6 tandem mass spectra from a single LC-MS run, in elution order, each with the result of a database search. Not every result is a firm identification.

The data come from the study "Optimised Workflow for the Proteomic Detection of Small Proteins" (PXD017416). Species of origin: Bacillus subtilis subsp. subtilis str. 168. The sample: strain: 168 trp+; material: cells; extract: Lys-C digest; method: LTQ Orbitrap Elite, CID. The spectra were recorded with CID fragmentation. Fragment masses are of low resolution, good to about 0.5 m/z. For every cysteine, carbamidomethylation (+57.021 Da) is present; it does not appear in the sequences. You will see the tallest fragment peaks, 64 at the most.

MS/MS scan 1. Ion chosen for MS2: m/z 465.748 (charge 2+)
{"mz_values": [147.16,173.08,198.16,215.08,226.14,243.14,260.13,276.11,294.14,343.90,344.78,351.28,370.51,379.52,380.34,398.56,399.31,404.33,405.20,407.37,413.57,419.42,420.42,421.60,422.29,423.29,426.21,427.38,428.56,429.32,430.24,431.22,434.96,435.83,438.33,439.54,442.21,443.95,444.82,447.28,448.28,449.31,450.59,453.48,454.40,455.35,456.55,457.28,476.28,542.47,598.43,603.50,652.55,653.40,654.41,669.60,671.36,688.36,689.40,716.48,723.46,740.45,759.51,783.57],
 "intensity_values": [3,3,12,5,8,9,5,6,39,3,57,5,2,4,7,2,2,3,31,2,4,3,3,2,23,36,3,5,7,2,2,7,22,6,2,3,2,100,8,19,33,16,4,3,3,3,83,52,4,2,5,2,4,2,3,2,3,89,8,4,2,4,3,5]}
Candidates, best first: {"K[Carbamyl]APDSEIK": 0.80, "[Carbamyl]-KAPDSEIK": 0.05}
Peak identities, taking the likeliest candidate: 688.36 y6; 456.55 p-H2O++; 344.78 y6++; 243.14 b2; 689.40 y6 isotope; 226.14 b2-NH3; 260.13 y2; 215.08 a2; 476.28 y4; 147.16 y1; 759.51 y7

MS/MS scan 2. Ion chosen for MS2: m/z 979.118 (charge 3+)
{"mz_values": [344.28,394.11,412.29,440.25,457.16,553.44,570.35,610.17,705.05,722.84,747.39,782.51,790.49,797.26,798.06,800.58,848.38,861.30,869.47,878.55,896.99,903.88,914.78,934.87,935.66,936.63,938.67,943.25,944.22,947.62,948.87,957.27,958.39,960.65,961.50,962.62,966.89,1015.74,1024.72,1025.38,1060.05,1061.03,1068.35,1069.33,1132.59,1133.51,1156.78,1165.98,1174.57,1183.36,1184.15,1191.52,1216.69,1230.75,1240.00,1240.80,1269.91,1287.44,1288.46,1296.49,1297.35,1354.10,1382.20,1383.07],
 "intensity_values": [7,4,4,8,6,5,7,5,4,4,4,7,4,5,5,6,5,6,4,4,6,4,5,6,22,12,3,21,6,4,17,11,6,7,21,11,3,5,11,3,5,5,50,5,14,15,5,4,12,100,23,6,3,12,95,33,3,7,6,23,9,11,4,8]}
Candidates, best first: {"NGGDILTESYEYDANGNRTTINSSASGK via the M+1 peak": 0.55, "NGGDILTESYEYDAN[Deamidated]GNRTTINSSASGK": 0.15, "NGGDILTESYEYDANGNRTTIN[Deamidated]SSASGK": 0.15, "something else": 0.15}
Peak identities, taking the likeliest candidate: 1183.36 y22++; 1240.00 y23++; 1068.35 y20++; 1296.49 y24++; 943.25 y18++; 1132.59 y21++; 1230.75 y23-H2O++; 1354.10 y25++; 1024.72 y19++; 440.25 b5-NH3; 570.35 b6; 457.16 b5; 878.55 y17++; 1382.20 y26++

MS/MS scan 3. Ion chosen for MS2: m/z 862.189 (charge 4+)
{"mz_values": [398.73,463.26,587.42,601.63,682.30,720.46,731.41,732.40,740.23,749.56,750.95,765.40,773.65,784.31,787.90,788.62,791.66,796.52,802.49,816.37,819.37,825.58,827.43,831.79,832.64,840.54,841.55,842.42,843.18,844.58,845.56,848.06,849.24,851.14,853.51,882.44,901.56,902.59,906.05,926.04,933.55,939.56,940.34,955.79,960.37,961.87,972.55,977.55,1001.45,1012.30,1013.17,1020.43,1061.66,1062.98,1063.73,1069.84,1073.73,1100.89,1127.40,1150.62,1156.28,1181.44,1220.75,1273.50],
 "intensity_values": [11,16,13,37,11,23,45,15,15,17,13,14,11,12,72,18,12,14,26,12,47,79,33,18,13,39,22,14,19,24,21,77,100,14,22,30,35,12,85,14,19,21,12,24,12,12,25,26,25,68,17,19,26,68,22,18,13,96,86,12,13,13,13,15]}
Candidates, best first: not identified

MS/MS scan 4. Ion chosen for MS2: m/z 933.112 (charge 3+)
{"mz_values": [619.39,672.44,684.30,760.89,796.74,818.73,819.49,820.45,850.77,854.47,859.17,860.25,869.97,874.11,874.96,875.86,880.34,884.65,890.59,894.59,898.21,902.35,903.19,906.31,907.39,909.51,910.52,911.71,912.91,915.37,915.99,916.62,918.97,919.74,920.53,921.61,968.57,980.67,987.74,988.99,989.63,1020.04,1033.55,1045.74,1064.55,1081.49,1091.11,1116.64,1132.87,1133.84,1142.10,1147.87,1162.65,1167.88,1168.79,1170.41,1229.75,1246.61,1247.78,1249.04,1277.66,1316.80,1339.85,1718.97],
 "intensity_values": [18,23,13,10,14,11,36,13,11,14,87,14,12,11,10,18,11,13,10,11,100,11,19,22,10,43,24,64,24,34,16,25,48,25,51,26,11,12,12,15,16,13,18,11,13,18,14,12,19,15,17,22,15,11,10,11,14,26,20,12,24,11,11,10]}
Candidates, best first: {"[Carbamyl]-EKYDELM[Oxidation]LPENVDELTFSSTHLK": 0.60, "EK[Carbamyl]YDELM[Oxidation]LPENVDELTFSSTHLK": 0.15, "something else": 0.25}
Peak identities, taking the likeliest candidate: 859.17 y15++; 920.53 y8; 819.49 y7; 915.37 y16++; 921.61 y8 isotope; 1277.66 y11; 672.44 y6; 1081.49 b8; 1033.55 y9; 988.99 y17++; 1162.65 y10; 820.45 y7 isotope; 1249.04 y21++; 968.57 b7; 874.11 b14-H2O++; 818.73 b13++; 1045.74 y18++; 1167.88 y20++; 760.89 b12++

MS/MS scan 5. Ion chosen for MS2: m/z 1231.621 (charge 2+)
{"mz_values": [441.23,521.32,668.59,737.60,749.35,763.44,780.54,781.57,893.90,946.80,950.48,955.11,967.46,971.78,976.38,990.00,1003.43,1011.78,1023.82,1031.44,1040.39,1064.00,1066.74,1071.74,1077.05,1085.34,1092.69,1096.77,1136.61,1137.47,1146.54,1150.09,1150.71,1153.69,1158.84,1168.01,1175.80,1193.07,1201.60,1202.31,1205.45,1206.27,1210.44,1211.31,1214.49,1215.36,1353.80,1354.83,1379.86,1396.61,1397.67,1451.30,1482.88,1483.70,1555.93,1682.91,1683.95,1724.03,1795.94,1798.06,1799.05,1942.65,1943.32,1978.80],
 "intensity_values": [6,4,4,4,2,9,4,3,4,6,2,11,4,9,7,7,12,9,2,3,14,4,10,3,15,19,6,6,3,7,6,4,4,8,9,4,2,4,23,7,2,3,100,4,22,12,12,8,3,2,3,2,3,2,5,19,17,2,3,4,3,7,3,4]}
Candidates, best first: {"[Carbamyl]-NIIHGSDSLESAEREINIFFK": 0.80, "something else": 0.20}
Peak identities: 1682.91 y14; 1085.34 b19++; 1683.95 y14 isotope; 1040.39 y18++; 1353.80 y11; 955.11 b17++; 1066.74 y8; 1158.84 b20++; 971.78 y17++; 1011.78 b18++; 763.44 b7-NH3 or y6-H2O; 1354.83 y11 isotope; 1096.77 y19++; 1092.69 b10-NH3; 441.23 y3; 668.59 y5; 780.54 b7; 521.32 b4; 1798.06 y15; 1379.86 b13-NH3; 1482.88 y12; 1799.05 y15 isotope; 1483.70 y12 isotope; 1396.61 b13

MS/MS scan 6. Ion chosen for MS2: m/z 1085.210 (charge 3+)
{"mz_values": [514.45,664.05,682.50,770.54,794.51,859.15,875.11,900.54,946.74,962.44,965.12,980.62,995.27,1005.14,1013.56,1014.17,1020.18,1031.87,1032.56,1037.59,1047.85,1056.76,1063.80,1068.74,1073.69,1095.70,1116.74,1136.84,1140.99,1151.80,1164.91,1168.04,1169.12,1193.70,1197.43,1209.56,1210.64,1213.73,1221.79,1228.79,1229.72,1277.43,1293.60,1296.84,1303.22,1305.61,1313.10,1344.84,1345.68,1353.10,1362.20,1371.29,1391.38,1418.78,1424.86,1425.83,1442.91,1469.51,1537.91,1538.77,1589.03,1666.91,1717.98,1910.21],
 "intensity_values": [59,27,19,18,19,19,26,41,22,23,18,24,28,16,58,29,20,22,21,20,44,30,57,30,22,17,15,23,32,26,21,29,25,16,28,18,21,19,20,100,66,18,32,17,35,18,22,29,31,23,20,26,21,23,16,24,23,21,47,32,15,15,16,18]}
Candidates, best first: {"[Carbamyl]-QVVPVHYNTFPVIEQDPEAFADSLPGGVGK": 0.40, "something else": 0.60}
Peak identities: 1228.79 b10; 1229.72 b10 isotope; 514.45 y6; 1013.56 y20++; 1537.91 b13; 1047.85 y11; 900.54 y10; 1538.77 b13 isotope; 1068.74 b18++; 1344.84 y14; 995.27 b17-H2O++ or y28+++; 980.62 b8; 962.44 y27+++; 1442.91 y27++; 946.74 b16-H2O++; 1210.64 b10-H2O; 859.15 y17++; 794.51 y16++; 965.12 y19++; 1910.21 b16; 1424.86 b12; 1666.91 b14